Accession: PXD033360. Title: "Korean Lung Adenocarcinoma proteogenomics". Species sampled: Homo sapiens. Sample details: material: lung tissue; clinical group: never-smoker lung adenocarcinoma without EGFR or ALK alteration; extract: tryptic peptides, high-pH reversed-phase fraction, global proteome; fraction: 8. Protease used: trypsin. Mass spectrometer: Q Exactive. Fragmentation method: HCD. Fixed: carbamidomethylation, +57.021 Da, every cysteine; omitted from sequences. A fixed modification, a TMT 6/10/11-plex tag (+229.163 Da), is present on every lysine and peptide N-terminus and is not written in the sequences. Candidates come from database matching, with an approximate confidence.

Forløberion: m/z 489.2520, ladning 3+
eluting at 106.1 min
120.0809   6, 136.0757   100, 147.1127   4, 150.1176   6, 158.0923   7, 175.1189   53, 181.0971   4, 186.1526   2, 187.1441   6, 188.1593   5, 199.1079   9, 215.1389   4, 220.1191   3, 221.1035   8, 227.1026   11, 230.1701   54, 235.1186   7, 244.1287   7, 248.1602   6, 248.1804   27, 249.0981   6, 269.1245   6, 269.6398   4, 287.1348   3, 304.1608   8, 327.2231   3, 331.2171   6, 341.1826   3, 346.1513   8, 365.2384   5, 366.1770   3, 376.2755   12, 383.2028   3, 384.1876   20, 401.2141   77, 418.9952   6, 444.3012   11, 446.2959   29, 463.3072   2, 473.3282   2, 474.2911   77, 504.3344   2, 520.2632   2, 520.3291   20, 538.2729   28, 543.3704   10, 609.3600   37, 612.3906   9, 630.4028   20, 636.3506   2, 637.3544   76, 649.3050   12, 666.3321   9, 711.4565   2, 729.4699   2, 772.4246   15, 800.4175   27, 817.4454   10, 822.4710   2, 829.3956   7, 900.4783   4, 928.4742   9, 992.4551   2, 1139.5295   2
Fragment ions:
175.12 y1 +R
304.16 y2 +E
401.21 y3 +P
538.27 y4 +H
269.64 y4 2+
666.33 y5 +Q
829.40 y6 +Y
992.46 y7 +Y
1139.53 y8 +F
327.22 b1 +P
474.29 b2 +F
637.35 b3 +Y
800.42 b4 +Y
928.47 b5 +Q
158.09 y1-NH3
287.13 y2-NH3
383.20 y3-H2O
384.19 y3-NH3
520.26 y4-H2O
649.31 y5-NH3
446.30 a2
609.36 a3
772.42 a4
900.48 a5
199.11 int(PE-CO)
227.10 int(PE)
235.12 int(HP)
120.08 imm F
136.08 imm Y
230.17 tag ion
Top hit: PFYYQHPER, near certain
Molecular formula: C67[13C]4H97N16[15N]O17
Calculated mass: 1464.7353 Da
Bond coverage: 8 of 8
Protein: Laminin subunit beta-1 (LAMB1, P07942)
Organism: Homo sapiens
Measured neutral mass: 1464.734 Da
Residues the ladder does not order: none